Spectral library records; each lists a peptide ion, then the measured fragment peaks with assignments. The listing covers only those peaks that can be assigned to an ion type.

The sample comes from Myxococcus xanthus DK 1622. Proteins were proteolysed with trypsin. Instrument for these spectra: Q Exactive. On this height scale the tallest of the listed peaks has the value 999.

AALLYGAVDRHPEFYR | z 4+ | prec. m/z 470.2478
136.076 716 imm. Y
143.081 259 b2+
158.093 38 y1-NH3+
175.119 346 y1+
256.166 117 b3+
286.139 45 internal AVD
292.128 48 internal YGA
298.212 31 internal ALL
356.176 177 y5++
449.558 36 y11+++
485.251 174 y3+
502.757 256 y7++
503.912 155 y12+++
541.607 55 y13+++
560.269 73 y8++
609.805 109 y9++
614.293 102 y4+
636.321 49 y10-H2O++
645.323 141 y10++
664.823 33 y11-H2O++
665.319 82 y11-NH3++
673.833 999 y11++
711.342 202 y5+
746.852 83 y12-NH3++
755.364 868 y12++
811.905 219 y13++
848.404 91 y6+
P(correct): 99%

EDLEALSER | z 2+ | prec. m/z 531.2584
84.045 102 imm. E-H2O
86.097 999 imm. L/I
102.055 115 a1+
112.087 27 imm. R-NH3
175.119 220 y1+
217.081 14 a2+
227.066 34 b2-H2O+
245.077 90 b2+
304.161 15 y2+
340.151 32 b3-H2O+
391.193 104 y3+
469.190 13 b4-H2O+
504.279 108 y4+
575.316 177 y5+
686.345 29 y6-H2O+
704.357 118 y6+
817.442 47 y7+
P(correct): 99%

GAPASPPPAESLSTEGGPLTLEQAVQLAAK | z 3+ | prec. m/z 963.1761
200.103 171 internal QA
211.145 195 internal PL
212.102 104 internal GGP
215.138 113 internal LT
218.151 427 y2+
226.118 301 b3+
228.134 117 internal VQ
238.120 276 internal PAS-H2O
242.150 108 internal QL
256.129 636 internal PAS
269.160 133 a4+
289.187 493 y3+
294.181 232 internal PLT-H2O
297.156 245 b4+
299.171 125 internal QAV
312.192 125 internal PLT
325.188 105 internal GGPL
329.147 58 internal EQA
356.193 311 a5+
366.178 270 b5-H2O+
384.187 999 b5+
402.271 374 y4+
481.239 61 b6+
492.246 279 internal PPPAE
513.304 126 y5-NH3+
530.328 411 y5+
578.298 66 b7+
629.402 293 y6+
682.407 180 y13-H2O++
691.405 225 y13++
700.435 357 y7+
828.496 423 y8+
875.427 128 b10+
957.539 842 y9+
1070.623 593 y10+
1075.541 125 b12+
1171.672 644 y11+
1204.144 112 y24++
1252.668 436 y25++
1381.814 310 y13+
1392.651 59 b15+
1438.827 100 y14+
1488.700 114 b17-H2O+
1495.839 218 y15+
1506.715 284 b17+
P(correct): 99%

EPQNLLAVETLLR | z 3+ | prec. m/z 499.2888
143.118 223 internal AV-CO
158.092 57 y1-NH3+
171.112 150 internal AV
175.119 682 y1+
185.129 90 internal LA
187.144 62 internal TL-CO
200.139 50 internal NL-CO
201.123 159 internal VE-CO
209.091 56 b2-H2O+
215.139 49 internal TL
226.119 67 internal PQ
227.176 48 internal LL
228.135 47 internal NL
229.118 63 internal VE
243.108 60 internal QN
271.177 90 y2-NH3+
288.203 305 y2+
337.153 60 b3-H2O+
340.162 74 internal PQN
401.286 227 y3+
451.192 241 b4-H2O+
453.245 65 internal PQNL
469.205 69 b4+
502.334 582 y4+
564.279 549 b5-H2O+
582.289 273 b5+
613.367 175 y5-H2O+
631.377 999 y5+
677.362 57 b6-H2O+
695.371 70 b6+
730.445 259 y6+
749.374 70 b7-NH3+
766.417 69 b7+
783.468 83 y7-H2O+
801.483 466 y7+
P(correct): 99%

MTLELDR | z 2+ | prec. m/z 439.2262
74.061 54 imm. T
84.045 113 imm. E-H2O
86.097 849 imm. L/I
102.055 36 imm. E
104.053 999 imm. M
158.092 50 y1-NH3+
175.119 551 y1+
187.145 137 internal TL-CO
197.128 141 internal TL-H2O
205.101 431 a2+
215.085 242 b2-H2O+
215.140 142 internal TL
233.095 213 b2+
243.133 53 internal LE
290.147 34 y2+
328.170 43 b3-H2O+
403.231 255 y3+
514.262 44 y4-H2O+
532.273 420 y4+
645.356 600 y5+
746.404 463 y6+
P(correct): 99%